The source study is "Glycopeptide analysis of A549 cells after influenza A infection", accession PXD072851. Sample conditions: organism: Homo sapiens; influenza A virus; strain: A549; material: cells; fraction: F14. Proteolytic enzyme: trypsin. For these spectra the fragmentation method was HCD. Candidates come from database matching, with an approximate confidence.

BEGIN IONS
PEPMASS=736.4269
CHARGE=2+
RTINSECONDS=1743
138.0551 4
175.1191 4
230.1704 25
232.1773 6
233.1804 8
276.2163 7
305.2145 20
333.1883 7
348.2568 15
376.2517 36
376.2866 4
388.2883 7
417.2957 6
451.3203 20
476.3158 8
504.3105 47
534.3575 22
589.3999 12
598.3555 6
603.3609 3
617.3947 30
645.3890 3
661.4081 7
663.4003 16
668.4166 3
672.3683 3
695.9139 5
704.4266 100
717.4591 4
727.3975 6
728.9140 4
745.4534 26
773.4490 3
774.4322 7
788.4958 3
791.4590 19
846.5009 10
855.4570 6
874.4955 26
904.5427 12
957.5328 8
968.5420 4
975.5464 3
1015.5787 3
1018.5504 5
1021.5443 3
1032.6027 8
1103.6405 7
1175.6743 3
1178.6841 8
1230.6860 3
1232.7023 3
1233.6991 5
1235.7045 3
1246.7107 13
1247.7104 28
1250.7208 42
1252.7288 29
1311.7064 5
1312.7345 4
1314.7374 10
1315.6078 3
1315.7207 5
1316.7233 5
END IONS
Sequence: (tmtpro)-AQLQEM(ox)K(tmtpro), probability 50% / (tmtpro)-AQIQEM(ox)K(tmtpro), probability 45%
These differ only by I and L, which have the same mass.
Measured neutral mass: 1470.839 Da
Ion assignments for the first candidate: 305.2145: whole tag, 348.2568: a1, 376.2517: b1, 451.3203: y1, 476.3158: a2, 504.3105: b2, 534.3575: y2-CH4SO, 589.3999: a3, 598.3555: y2, 617.3947: b3, 663.4003: y3-CH4SO, 704.4266: precursor-CH4SO^2, 717.4591: a4, 727.3975: y3, 745.4534: b4, 791.4590: y4-CH4SO, 846.5009: a5, 855.4570: y4, 874.4955: b5, 904.5427: y5-CH4SO, 957.5328: b6-CH4SO, 968.5420: y5, 1032.6027: y6-CH4SO